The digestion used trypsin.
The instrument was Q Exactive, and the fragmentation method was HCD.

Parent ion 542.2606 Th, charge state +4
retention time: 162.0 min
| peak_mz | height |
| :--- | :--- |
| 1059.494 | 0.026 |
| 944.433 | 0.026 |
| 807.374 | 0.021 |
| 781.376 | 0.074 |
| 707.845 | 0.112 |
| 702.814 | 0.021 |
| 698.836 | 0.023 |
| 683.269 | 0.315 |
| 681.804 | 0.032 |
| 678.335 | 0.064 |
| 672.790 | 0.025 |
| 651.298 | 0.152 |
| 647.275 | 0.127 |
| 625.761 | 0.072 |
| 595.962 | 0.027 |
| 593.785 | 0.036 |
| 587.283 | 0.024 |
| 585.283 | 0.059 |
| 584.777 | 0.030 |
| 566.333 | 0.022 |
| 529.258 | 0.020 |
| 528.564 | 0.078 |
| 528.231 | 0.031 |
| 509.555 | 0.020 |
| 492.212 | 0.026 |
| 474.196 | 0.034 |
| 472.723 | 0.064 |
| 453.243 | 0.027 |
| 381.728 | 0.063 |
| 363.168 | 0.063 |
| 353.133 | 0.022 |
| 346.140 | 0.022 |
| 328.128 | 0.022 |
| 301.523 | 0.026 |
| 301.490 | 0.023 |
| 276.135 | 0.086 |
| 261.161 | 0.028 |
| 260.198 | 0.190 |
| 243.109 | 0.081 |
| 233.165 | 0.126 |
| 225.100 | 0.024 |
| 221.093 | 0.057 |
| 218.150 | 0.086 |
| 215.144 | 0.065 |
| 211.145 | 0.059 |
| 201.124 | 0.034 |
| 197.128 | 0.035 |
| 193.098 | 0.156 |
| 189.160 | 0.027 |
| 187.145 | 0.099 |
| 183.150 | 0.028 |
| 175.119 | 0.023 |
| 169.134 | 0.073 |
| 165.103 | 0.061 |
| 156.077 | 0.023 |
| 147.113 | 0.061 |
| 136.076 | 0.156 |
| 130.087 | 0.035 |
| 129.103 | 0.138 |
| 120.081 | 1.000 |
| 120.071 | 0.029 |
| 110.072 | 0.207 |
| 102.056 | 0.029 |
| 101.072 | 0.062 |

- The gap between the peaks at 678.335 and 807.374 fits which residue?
  The gap equals 129.039 and corresponds to glutamate (E), which has a residue mass of 129.043.

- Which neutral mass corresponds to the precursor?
  Applying (m/z − 1.00728) × 4 yields 2165.013 Da.

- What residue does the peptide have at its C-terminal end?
  Serine (S)

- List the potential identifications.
  ESFQIFLDELHEHGQLHS
Estimated confidence: secure

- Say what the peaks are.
  101.072 -> Imm-Q; 102.056 -> a1; 110.072 -> Imm-H; 120.081 -> Imm-F; 225.100 -> y2-H2O; 233.165 -> IF-CO internal; 243.109 -> y2; 261.161 -> IF internal; 276.135 -> FQ internal; 346.140 -> b3-H2O; 363.168 -> SFQ internal; 472.723 -> y8^2; 474.196 -> b4-H2O; 492.212 -> b4; 529.258 -> y9^2; 584.777 -> y10-H2O^2; 587.283 -> b5-H2O; 593.785 -> y10^2; 651.298 -> y11^2; 678.335 -> y6; 698.836 -> y12-H2O^2; 707.845 -> y12^2; 781.376 -> y13^2; 807.374 -> y7; 944.433 -> y8

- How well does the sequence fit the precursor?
  Calculation gives m/z 542.2617, hence an error of -2.1 ppm.

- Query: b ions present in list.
  b4.

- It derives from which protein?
  Pre-mRNA-processing factor 40 homolog A (PRPF40A, O75400, Homo sapiens), residues 612 to 629; number of other genes with the same peptide: 12.